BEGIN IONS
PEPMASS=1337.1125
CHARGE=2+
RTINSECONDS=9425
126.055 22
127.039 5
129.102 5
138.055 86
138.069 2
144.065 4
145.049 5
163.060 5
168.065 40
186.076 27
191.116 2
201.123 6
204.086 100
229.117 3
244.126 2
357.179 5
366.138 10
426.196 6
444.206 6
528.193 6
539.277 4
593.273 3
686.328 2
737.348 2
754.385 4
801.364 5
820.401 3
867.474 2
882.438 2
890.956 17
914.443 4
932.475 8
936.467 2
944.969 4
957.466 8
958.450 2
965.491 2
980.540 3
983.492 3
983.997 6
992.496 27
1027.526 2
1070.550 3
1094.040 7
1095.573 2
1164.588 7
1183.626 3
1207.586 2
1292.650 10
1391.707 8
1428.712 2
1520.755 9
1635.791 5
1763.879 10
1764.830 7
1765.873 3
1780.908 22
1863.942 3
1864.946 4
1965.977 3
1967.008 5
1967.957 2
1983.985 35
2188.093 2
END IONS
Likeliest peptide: DLQSLEDILHQVEN(+892.32)K, 90%
Calculated monoisotopic mass: 2672.2175 Da
From protein: Fibrinogen gamma chain (FGG, P02679)
Taxon: Homo sapiens
Precursor neutral mass: 2672.210 Da
Residues the ladder does not order: D1-L2, L5-E6, N14-K15
Annotated peaks:
y1-H2O: 129.102
oxonium HexNAc fragment: 138.055
oxonium HexNAc fragment: 144.065
oxonium HexNAc-2H2O: 168.065
oxonium HexNAc-H2O: 186.076
a2: 201.123
oxonium HexNAc: 204.086
b2: 229.117
y2-NH3: 244.126
b3: 357.179
oxonium HexHexNAc: 366.138
b4-H2O: 426.196
b4: 444.206
oxonium Hex2HexNAc: 528.193
b5-H2O: 539.277
b6: 686.328
y6-NH3: 737.348
y6: 754.385
b7: 801.364
y7: 867.474
Y0(2+): 890.956
b8: 914.443
y8: 980.540
Y1(2+): 992.496
b9: 1027.526
Y2(2+): 1094.040
y9: 1095.573
b10: 1164.588
y10-NH3: 1207.586
b11: 1292.650
b12: 1391.707
b13: 1520.755
Y0: 1780.908
Y1: 1983.985

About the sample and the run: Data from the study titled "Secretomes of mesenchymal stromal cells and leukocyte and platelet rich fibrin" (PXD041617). The analysed material came from Homo sapiens. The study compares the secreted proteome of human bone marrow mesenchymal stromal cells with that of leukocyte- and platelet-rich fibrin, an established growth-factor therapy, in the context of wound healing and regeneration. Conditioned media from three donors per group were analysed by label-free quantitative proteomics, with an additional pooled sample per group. The sample: material: L-PRF conditioned medium; extract: conditioned medium, 3 kDa ultrafiltration. The digestion used trypsin. How were the spectra acquired? On LTQ Orbitrap Elite, using HCD.